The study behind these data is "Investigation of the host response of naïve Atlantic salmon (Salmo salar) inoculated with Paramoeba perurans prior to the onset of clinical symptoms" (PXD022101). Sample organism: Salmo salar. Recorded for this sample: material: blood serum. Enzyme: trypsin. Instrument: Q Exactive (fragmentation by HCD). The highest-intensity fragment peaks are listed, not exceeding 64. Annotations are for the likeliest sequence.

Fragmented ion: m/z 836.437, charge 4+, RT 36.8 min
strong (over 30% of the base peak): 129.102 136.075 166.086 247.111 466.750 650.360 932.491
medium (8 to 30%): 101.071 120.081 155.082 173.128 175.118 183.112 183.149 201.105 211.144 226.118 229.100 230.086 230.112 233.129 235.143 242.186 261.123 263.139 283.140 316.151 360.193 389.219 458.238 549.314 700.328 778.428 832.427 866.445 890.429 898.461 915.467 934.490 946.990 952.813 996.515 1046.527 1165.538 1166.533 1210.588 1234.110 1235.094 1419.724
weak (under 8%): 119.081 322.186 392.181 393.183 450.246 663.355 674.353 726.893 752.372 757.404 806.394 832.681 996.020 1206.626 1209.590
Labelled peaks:
101.071 → imm Q
120.081 → imm F
136.075 → imm Y
155.082 → internal PG
175.118 → y1
183.112 → b2-CH4SO
183.149 → internal PI-CO
211.144 → internal PI
229.100 → b2-H2O
230.112 → internal QT
233.129 → internal PY-CO
242.186 → internal IK
247.111 → b2
261.123 → internal PY
283.140 → internal PGQ
322.186 → y2
360.193 → b3
389.219 → internal M[+15.9949]IK
450.246 → y3
458.238 → y8-NH3^2+
466.750 → y8^2+
549.314 → y4
650.360 → y5
674.353 → b17^3+
778.428 → y6
832.427 → b14-NH3^2+
898.461 → b15^2+
915.467 → y8-NH3
932.491 → y8
996.020 → y17^2+
996.515 → y17^2+ iso1
1046.527 → y9
1209.590 → y10
1210.588 → y10 iso1
1234.110 → y21^2+
1419.724 → y12
Call: VM[+15.9949]IKPYKPMTFVQTDKPIYNPGQTVQFR - almost certain, 99%
Mods: oxidation on M2
Elemental formula: C154H240N38O41S2
Share of listed intensity explained: 61%
Protein: Alpha-2-macroglobulin (LOC106580921, A0A1S3NRT6)
Protein's organism: Salmo salar
Measured neutral mass: 3341.719 Da